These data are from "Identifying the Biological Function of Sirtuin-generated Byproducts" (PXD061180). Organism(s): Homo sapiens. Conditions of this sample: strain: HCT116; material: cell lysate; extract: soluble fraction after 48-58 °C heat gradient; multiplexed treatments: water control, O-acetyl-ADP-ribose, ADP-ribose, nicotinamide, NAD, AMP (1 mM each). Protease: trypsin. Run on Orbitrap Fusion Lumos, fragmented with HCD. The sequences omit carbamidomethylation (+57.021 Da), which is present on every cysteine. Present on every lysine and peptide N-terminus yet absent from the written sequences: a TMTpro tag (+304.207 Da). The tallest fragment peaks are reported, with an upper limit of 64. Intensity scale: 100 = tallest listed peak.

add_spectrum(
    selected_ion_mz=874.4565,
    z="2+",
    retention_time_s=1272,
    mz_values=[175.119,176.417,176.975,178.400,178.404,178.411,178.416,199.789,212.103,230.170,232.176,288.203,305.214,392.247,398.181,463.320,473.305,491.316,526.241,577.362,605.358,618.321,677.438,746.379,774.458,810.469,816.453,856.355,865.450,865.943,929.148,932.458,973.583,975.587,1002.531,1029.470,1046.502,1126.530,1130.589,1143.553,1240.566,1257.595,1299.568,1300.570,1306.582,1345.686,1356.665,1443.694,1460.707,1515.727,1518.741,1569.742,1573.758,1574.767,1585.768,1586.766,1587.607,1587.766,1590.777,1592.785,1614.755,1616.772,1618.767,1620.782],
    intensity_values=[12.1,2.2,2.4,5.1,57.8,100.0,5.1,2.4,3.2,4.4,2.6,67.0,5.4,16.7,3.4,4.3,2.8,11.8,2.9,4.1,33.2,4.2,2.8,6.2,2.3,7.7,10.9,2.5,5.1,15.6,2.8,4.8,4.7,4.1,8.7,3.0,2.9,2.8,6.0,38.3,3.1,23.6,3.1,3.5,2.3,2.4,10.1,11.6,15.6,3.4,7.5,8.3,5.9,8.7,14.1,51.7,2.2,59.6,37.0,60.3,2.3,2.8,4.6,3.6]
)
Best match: SVNPNWQQSDLR
P(correct): 99%
Competing matches: none close
PTMs: only the fixed ones
Elemental formula: C69[13C]7H119N21[15N]2O24
Calculated mass: 1746.8974 Da
Intensity explained: 41%
Protein's organism: Homo sapiens
Measured neutral mass: 1746.898 Da
Specificity: one end was not made by the enzyme
Marked peaks: 175.119 y1 | 288.203 y2 | 305.214 tag ion | 392.247 b1 | 398.181 internal PNW | 463.320 a2 | 473.305 b2-H2O | 491.316 b2 | 526.241 internal PNWQ | 577.362 a3 | 605.358 b3 | 618.321 y5 | 746.379 y6 | 816.453 b5 | 865.450 parent-H2O^2 | 865.943 parent-NH3^2 | 932.458 y7 | 1002.531 b6 | 1029.470 y8-NH3 | 1046.502 y8 | 1126.530 y9-NH3 | 1130.589 b7 | 1143.553 y9 | 1240.566 y10-NH3 | 1257.595 y10 | 1345.686 b9 | 1356.665 y11 | 1443.694 b10-NH3 | 1460.707 b10